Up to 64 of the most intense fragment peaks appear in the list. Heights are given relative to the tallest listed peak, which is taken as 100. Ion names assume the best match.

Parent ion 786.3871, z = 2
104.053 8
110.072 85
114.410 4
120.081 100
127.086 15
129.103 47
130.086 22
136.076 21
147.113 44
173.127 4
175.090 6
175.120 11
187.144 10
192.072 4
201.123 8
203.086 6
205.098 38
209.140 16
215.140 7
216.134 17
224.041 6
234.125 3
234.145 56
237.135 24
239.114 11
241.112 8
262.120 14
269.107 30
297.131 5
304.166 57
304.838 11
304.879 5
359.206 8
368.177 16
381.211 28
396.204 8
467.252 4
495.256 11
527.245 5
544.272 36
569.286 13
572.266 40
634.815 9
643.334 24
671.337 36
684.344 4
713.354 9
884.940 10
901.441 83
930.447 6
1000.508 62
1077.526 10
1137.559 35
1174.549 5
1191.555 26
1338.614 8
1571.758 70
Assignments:
  147.113 y1
  234.145 y2
  381.211 y3
  495.256 y4
  713.354 y6
  901.441 y8
  1000.508 y9
  1137.559 y10
  569.286 y10^2+
  634.815 y11^2+
  684.344 y12^2+
  205.098 b2
  304.166 b3
  572.266 b5
  671.337 b6
  930.447 b9
  1077.526 b10
  1191.555 b11
  1338.614 b12
  129.103 y1-18
  130.086 y1-17
  216.134 y2-18
  1174.549 b11-17
  544.272 a5
  643.334 a6
  1571.758 parent
  209.140 internal HV-28
  234.125 internal FN-28
  237.135 internal HV
  241.112 internal MH-28
  262.120 internal FN
  269.107 internal MH
  368.177 internal VMH
  104.053 immonium M
  110.072 immonium H
  120.081 immonium F
What it could be:
  FGVMHVSTAFNFSK (99%)
Theoretical neutral mass: 1570.7602 Da
Precursor error: -0.4 ppm
Matched intensity: 87%
Bonds covered: 11 of 13
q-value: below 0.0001
From protein: DNA-binding transcriptional repressor ScoC (hpr, P11065)
Location: 69-82
Species: Bacillus subtilis
Order not shown by the fragments: F1-G2, S7-T8

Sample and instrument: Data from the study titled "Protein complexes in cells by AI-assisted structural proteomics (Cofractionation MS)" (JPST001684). Taxonomy: Bacillus subtilis subsp. subtilis str. 168. Sample conditions: strain: 168. Enzymatic digestion was performed using trypsin. Mass spectrometer used: Q Exactive.